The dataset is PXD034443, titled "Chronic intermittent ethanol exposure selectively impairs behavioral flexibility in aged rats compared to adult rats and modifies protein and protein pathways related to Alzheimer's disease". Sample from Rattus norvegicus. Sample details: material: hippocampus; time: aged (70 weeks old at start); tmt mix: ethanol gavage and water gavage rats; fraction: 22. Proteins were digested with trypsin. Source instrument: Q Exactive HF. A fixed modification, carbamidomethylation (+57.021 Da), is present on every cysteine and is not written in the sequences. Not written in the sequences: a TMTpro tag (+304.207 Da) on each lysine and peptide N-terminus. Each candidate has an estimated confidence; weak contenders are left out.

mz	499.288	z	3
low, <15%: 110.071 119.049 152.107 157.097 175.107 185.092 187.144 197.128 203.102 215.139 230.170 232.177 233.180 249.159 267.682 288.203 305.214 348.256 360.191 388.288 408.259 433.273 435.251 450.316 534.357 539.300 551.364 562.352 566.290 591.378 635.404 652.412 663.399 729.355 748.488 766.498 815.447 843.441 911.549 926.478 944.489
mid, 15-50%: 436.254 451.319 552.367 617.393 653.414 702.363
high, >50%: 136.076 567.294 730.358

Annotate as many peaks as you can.
451.319: y1, 552.367: y2, 653.414: y3, 766.498: y4, 436.254: b1, 567.294: b2, 730.358: b3, 843.441: b4, 944.489: b5, 534.357: y2-H2O, 267.682: y2-H2O++, 635.404: y3-H2O, 748.488: y4-H2O, 911.549: y5-H2O, 926.478: b5-H2O, 408.259: a1, 539.300: a2, 702.363: a3, 815.447: a4, 175.107: internal-TT-CO, 185.092: internal-TT-H2O, 187.144: internal-LT-CO, 197.128: internal-LT-H2O, 203.102: internal-TT, 215.139: internal-LT, 136.076: Y immonium, 305.214: tag ion

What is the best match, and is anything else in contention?
MMYLTTK [0.99]